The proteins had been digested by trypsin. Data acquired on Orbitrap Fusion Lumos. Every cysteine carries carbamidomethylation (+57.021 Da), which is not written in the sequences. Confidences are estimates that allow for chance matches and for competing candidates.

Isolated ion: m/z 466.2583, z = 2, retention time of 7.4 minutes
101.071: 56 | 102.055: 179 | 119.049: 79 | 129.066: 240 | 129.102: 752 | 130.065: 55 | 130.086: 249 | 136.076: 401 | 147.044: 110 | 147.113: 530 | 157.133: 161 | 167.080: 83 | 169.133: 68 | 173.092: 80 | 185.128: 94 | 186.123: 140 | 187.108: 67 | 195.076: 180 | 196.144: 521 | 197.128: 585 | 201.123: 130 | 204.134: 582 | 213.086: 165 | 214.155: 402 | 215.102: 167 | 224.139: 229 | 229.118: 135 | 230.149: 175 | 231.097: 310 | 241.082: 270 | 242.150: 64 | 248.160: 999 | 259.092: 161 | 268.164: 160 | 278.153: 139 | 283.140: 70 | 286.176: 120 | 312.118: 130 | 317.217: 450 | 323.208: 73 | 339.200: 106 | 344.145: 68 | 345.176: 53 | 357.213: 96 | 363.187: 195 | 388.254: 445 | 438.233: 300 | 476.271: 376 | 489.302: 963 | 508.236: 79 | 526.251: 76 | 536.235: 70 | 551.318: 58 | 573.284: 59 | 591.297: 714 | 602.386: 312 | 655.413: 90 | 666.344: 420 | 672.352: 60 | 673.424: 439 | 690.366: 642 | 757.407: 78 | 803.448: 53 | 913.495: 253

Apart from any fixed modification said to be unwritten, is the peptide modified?
The answer is no.

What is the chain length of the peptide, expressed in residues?
9 residues.

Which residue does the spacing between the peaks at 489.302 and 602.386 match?
They sit 113.084 apart, and that matches leucine or isoleucine (L/I) (residue mass 113.084).

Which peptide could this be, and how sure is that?
#1 EEALTALGK, probability 0.99

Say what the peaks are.
102.055 a1, 129.102 y1-H2O, 130.086 y1-NH3, 147.113 y1, 186.123 y2-H2O, 187.108 y2-NH3, 204.134 y2, 231.097 a2, 241.082 b2-H2O, 259.092 b2, 268.164 internal-ALT-H2O, 286.176 internal-ALT, 312.118 b3-H2O, 317.217 y3, 357.213 internal-ALTA, 388.254 y4, 489.302 y5, 526.251 b5-H2O, 602.386 y6, 655.413 y7-H2O, 673.424 y7
Likely interfering peptide: QIVDLDTK/2 at m/z 466.26, with 242.150 b2, 248.160 y2, 363.187 y3, 476.271 y4, 591.297 y5, 690.366 y6, 803.448 y7